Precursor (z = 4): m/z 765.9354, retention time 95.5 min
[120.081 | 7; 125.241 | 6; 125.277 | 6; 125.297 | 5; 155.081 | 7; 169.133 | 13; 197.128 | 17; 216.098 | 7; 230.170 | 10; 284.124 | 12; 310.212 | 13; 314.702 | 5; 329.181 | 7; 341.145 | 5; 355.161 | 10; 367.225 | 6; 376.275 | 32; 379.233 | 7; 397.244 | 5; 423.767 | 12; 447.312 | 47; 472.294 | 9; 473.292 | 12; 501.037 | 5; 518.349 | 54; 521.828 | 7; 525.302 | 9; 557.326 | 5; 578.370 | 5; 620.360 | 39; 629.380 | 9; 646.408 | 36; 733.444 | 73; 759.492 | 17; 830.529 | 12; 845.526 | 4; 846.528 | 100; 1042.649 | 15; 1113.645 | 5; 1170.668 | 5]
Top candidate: (+229.16)-TAAFLLPVLSQIFMEGPGEALQAAK(+229.16), probability 0.99
Precursor error: -0.3 ppm; Explained intensity: 88%; Bond coverage: 13 of 24; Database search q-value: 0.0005; Observed mass: 3059.712 Da; Order not shown by the fragments: T1-A3, P7-V8, L9-E15, P17-E19
Annotated peaks: y1 376.275, y2 447.312, y3 518.349, y4 646.408, y5 759.492, y6 830.529, y9 1113.645, y9++ 557.326, y10 1170.668, b3 473.292, b4 620.360, b5 733.444, b6 846.528, b8 1042.649, y4-NH3 629.380, int. GP 155.081, int. PV-CO 169.133, int. PV 197.128, int. SQ 216.098, int. EGP 284.124, int. LPV 310.212, int. LSQ 329.181, int. EGPG 341.145, int. PGEA 355.161, int. PVLS 397.244, int. PVLSQ 525.302, immonium F 120.081, whole tag 230.170

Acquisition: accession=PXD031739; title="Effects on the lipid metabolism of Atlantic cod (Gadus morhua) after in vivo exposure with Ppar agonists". The sample derives from Gadus morhua. Sample details: material: liver. Digested with trypsin. Instrument = Q Exactive; fragmentation = HCD.